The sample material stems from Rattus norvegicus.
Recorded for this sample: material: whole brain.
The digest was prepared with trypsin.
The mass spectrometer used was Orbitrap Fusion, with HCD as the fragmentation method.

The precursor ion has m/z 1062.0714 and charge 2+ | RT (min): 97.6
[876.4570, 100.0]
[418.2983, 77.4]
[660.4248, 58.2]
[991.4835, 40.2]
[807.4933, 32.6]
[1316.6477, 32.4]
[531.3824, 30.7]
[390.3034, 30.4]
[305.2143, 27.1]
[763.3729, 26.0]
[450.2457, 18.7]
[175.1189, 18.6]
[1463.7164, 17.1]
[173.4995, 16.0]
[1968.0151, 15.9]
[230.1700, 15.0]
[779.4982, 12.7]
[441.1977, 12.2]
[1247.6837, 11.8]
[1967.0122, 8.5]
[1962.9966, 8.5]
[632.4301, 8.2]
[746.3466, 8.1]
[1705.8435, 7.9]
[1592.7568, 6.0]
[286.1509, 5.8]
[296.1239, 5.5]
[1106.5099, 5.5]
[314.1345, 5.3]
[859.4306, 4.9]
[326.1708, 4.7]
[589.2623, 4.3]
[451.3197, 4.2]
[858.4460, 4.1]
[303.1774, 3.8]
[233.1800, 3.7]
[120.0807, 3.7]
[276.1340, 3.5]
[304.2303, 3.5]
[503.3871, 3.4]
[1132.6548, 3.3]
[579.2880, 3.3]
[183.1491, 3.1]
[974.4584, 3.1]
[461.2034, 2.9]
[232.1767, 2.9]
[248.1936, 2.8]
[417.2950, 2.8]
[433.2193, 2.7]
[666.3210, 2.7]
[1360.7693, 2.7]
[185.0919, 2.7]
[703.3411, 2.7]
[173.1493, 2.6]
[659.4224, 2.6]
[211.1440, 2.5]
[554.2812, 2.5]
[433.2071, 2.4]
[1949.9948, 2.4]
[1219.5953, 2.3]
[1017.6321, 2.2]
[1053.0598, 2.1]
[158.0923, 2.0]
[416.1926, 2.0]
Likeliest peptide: [TMTpro]-LLEFPLDDLPSEFQR (confidence 0.99)
Calculated monoisotopic mass: 2122.1271 Da | Precursor mass error: +0.5 ppm | Bonds covered: 14 of 14 | Precursor neutral mass: 2122.128 Da
Annotated peaks: 120.08 -> imm(F), 158.09 -> y1-NH3+, 175.12 -> y1+, 183.15 -> int PL-CO, 185.09 -> int PS, 211.14 -> int PL, 276.13 -> int FQ, 286.15 -> y2-NH3+, 296.12 -> int PSE-H2O, 303.18 -> y2+, 305.21 -> tag ion, 314.13 -> int PSE, 326.17 -> int PLD, 390.30 -> a1+, 418.30 -> b1+, 433.22 -> y3-NH3+, 441.20 -> int PLDD, 450.25 -> y3+, 461.20 -> int PSEF, 503.39 -> a2+, 531.38 -> b2+, 554.28 -> int PLDDL, 579.29 -> y4+, 589.26 -> int PSEFQ, 632.43 -> a3+, 660.42 -> b3+, 666.32 -> y5+, 746.35 -> y6-NH3+, 763.37 -> y6+, 779.50 -> a4+, 807.49 -> b4+, 858.45 -> y7-H2O+, 859.43 -> y7-NH3+, 876.46 -> y7+, 974.46 -> y8-NH3+, 991.48 -> y8+, 1017.63 -> b6+, 1053.06 -> precursor-H2O++, 1106.51 -> y9+, 1132.65 -> b7+, 1219.60 -> y10+, 1247.68 -> b8+, 1316.65 -> y11+, 1360.77 -> b9+, 1463.72 -> y12+, 1592.76 -> y13+, 1705.84 -> y14+